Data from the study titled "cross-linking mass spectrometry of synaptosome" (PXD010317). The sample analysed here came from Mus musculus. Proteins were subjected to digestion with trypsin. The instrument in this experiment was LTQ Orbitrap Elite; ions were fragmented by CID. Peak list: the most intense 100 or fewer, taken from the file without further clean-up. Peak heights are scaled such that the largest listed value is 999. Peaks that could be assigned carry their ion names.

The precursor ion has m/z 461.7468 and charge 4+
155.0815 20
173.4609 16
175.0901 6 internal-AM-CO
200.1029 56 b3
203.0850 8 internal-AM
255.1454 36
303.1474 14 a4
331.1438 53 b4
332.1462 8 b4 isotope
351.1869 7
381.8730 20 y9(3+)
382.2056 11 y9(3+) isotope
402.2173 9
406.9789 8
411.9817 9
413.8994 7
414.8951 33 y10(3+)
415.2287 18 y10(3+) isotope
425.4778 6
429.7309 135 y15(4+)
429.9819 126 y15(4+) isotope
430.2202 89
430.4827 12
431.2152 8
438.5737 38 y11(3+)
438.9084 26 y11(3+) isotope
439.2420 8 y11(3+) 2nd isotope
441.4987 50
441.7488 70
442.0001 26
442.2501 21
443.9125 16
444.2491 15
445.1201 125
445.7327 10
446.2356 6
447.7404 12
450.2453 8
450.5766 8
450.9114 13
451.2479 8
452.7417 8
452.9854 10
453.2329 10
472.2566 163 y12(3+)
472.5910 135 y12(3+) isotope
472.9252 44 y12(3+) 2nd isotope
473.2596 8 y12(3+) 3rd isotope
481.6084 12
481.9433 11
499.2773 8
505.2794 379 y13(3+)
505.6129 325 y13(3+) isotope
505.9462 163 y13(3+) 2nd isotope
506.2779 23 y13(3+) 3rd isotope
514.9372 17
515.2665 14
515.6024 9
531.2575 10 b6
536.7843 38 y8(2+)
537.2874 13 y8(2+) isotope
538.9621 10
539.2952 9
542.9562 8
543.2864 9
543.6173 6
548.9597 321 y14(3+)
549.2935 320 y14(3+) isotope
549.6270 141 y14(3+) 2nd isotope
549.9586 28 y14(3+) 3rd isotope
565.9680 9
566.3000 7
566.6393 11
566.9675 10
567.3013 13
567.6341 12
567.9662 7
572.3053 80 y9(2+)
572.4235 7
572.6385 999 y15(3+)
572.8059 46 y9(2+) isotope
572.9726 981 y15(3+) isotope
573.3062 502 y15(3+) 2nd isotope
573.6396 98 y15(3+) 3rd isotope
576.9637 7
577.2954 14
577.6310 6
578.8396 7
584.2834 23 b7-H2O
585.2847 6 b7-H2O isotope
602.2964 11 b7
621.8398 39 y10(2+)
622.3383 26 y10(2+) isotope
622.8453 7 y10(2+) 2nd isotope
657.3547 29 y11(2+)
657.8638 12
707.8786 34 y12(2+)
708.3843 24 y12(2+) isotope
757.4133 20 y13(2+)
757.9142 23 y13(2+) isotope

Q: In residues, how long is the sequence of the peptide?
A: 17 residues in total.

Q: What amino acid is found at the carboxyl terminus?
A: That is arginine (R).

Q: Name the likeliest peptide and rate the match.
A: GAAMVTAVAYRLAEQHR - 0.99